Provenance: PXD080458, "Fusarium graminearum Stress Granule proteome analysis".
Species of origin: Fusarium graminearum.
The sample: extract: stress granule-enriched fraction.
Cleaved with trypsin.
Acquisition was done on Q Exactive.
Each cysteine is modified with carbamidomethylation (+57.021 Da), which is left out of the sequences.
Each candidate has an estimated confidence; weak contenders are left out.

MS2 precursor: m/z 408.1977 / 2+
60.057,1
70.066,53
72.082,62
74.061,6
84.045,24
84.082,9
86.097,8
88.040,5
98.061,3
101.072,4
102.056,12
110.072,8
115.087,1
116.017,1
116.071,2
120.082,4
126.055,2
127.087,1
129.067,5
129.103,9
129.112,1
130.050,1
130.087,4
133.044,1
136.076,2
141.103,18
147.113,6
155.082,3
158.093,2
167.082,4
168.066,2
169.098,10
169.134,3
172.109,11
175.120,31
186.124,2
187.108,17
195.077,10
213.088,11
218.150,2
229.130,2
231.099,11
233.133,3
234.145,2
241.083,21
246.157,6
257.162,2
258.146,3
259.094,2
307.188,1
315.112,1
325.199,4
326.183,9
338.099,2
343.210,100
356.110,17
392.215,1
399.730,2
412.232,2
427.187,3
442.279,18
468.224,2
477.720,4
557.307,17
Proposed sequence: EEDVPAR (0.99)
Mods: none
Theoretical neutral mass: 814.3821 Da
Precursor error: -1.5 ppm
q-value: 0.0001
Precursor neutral mass: 814.381 Da
Stretches of unproven order: none
Labelled peaks: P immonium 70.066; V immonium 72.082; E-18 immonium 84.045; D immonium 88.040; a1 102.056; internal-PA-28 141.103; y1-17 158.093; internal-PA 169.098; y1 175.120; y2-17 229.130; a2 231.099; b2-18 241.083; y2 246.157; b2 259.094; y3-18 325.199; y3-17 326.183; y3 343.210; b3-18 356.110; y4 442.279; y5 557.307